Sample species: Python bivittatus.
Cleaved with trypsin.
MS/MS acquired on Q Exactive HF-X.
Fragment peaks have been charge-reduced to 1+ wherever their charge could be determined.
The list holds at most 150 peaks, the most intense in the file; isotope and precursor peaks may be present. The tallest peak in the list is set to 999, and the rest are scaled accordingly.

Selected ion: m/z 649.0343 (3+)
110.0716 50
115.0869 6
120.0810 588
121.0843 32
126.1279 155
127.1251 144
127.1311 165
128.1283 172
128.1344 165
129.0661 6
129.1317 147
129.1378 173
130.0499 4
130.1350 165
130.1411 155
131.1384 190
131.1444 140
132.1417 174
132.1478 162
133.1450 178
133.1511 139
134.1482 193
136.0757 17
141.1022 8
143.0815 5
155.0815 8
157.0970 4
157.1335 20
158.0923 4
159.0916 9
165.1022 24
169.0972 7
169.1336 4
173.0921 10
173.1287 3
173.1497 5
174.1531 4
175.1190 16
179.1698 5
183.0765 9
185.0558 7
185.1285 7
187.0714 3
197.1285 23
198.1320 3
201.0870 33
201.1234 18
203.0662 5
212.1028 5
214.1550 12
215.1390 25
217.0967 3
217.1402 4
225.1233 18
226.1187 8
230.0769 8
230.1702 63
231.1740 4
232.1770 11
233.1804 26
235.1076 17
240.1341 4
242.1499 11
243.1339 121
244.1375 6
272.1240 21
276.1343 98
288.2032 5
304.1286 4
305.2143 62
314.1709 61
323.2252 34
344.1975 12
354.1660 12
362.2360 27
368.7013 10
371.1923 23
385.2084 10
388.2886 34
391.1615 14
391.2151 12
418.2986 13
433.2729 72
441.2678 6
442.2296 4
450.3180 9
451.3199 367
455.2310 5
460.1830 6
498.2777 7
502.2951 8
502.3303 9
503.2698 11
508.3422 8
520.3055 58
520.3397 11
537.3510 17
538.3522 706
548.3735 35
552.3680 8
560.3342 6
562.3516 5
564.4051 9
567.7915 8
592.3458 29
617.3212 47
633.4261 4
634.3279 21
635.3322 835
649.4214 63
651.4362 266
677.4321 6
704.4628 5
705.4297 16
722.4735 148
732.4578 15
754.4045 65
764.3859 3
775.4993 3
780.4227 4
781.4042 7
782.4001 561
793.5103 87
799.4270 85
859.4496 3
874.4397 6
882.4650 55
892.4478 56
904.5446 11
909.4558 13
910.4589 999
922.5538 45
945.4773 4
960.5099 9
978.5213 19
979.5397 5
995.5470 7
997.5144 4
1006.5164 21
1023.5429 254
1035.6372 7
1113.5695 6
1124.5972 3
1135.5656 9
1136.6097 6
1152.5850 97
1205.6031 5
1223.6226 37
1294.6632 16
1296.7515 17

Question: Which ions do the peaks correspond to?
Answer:
mz,ion
451.32,y1+ +K(tmtpro)
538.35,y2+ +S
651.44,y3+ +I
722.47,y4+ +A
793.51,y5+ +A
922.55,y6+ +E
1035.64,y7+ +I
362.24,b1+ +(tmtpro)-G
433.27,b2+ +A
520.31,b3+ +S
635.33,b4+ +D
782.40,b5+ +F
910.46,b6+ +Q
1023.54,b7+ +I
1152.59,b8+ +E
1223.62,b9+ +A
1294.66,b10+ +A
520.34,y2-H2O+
633.43,y3-H2O+
704.46,y4-H2O+
775.50,y5-H2O+
904.54,y6-H2O+
502.30,b3-H2O+
617.32,b4-H2O+
764.39,b5-H2O+
892.45,b6-H2O+
1006.52,b7-NH3+
1135.57,b8-NH3+
1205.60,b9-H2O+
754.40,a5+
882.47,a6+
995.55,a7+
1124.60,a8+
115.09,int(AA-CO)
143.08,int(AA)
157.13,int(AI-CO)
173.09,int(EA-CO)
173.13,int(IS-CO)
183.08,int(EA-H2O)
185.06,int(SD-H2O)
185.13,int(AI)
201.09,int(EA)
201.12,int(IS)
203.07,int(SD)
214.16,int(QI-CO)
215.14,int(IE-CO)
225.12,int(IE-H2O)
242.15,int(QI)
243.13,int(IE)
272.12,int(EAA)
276.13,int(FQ)
314.17,int(IEA)
371.19,int(QIE)
385.21,int(IEAA)
391.16,int(DFQ)
442.23,int(QIEA)
120.08,imm F
305.21,tag ion
126.13,reporter
127.13,reporter
127.13,reporter
128.13,reporter
128.13,reporter
129.13,reporter
129.14,reporter
130.14,reporter
130.14,reporter
131.14,reporter
131.14,reporter
132.14,reporter
132.15,reporter
133.15,reporter
133.15,reporter
134.15,reporter
121.08,imm F isotope
244.14,int(IE) isotope

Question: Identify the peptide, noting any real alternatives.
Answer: (tmtpro)-GASDFQIEAAISK(tmtpro) (prob. 99%)

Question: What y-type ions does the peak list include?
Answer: y1, y2, y3, y4, y5, y6 and y7.

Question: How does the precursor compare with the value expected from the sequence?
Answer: Using the theoretical m/z of 649.0344, one obtains an error of -0.1 ppm.

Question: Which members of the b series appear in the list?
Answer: b1, b2, b3, b4, b5, b6, b7, b8, b9 and b10.

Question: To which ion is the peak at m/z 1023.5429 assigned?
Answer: The signal at m/z 1023.5429 is annotated b7+: the first 7 residues (GASDFQI), charge 1+.